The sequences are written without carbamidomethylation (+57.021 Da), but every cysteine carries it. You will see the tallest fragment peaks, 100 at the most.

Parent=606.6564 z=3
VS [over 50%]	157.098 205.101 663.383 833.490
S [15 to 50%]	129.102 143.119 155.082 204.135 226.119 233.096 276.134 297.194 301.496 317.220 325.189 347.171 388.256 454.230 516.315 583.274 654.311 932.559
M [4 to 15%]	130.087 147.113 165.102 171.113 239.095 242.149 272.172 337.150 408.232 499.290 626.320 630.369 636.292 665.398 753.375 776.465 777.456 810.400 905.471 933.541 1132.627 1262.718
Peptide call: TMPGAVEEAVGLFQALGK - 99%
PTMs: none
Elemental formula: C81H132N20O25S
Precursor error: +4.4 ppm
Share of listed intensity explained: 76%
Backbone bonds with an ion: 10 of 17
Observed mass: 1816.947 Da
Order not fixed by the main ion series: T1-M2, P3-A9
Ions assigned: {"129.102": "y1-18", "130.087": "y1-17", "143.119": "int AV-28", "147.113": "y1", "155.082": "int PG", "157.098": "int VG", "171.113": "int AV", "204.135": "y2", "205.101": "a2", "226.119": "int PGA", "233.096": "b2", "242.149": "int ALG", "276.134": "int FQ", "317.220": "y3", "325.189": "int PGAV", "347.171": "int FQA", "388.256": "y4", "454.230": "int PGAVE", "499.290": "y5-17", "516.315": "y5", "583.274": "int PGAVEE", "663.383": "y6", "776.465": "y7", "833.490": "y8", "932.559": "y9"}

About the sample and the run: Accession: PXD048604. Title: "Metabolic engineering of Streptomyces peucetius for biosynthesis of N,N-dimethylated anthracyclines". The sample material stems from Streptomyces peucetius subsp. caesius. Proteins were proteolysed with trypsin. Instrument: Q Exactive HF; fragmentation: HCD.